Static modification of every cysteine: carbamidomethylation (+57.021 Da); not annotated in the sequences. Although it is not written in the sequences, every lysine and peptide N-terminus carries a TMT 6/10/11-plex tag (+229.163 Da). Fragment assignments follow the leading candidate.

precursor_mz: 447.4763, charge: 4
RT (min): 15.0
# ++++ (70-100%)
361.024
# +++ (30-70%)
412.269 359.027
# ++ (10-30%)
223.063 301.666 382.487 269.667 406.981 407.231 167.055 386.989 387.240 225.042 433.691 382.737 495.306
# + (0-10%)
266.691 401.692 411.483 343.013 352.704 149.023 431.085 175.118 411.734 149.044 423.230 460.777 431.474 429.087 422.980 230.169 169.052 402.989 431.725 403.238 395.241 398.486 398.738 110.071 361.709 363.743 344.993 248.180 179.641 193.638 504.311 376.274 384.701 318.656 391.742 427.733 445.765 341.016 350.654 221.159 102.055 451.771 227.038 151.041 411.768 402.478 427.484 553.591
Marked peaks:
| m/z | ion |
|---|---|
| 175.118 | y1 |
| 193.638 | b1++ |
| 230.169 | cleaved tag |
| 266.691 | y2++ |
| 301.666 | b3-H3PO4++ |
| 350.654 | b3++ |
| 363.743 | y4++ |
| 412.269 | y5++ |
| 422.980 | prec-H3PO4++++ |
| 423.230 | prec-H3PO4++++ M+1 |
| 431.474 | prec-CH4SO++++ |
| 431.725 | prec-CH4SO++++ M+1 |
| 433.691 | b5-H3PO4++ |
| 495.306 | y7-H3PO4++ |
Best match: RM(+15.99)S(+79.97)PS(+79.97)PPPKR (confidence 0.99)
PTMs: oxidation on M2, phosphorylation on S3 and phosphorylation on S5
Molecular formula: C65[13C]8H127N19[15N]2O24P2S
Calculated mass: 1785.8768 Da
Precursor mass error: -0.4 ppm
Explained intensity: 24%
Bond coverage: 6 of 9
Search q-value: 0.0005
Order taken from the database: M2-S3, P4-S5

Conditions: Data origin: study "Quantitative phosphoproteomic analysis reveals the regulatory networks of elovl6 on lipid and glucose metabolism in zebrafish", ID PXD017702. The sample is from Danio rerio. Cleaved with trypsin. The measurements used Q Exactive Plus as the mass spectrometer and HCD for fragmentation.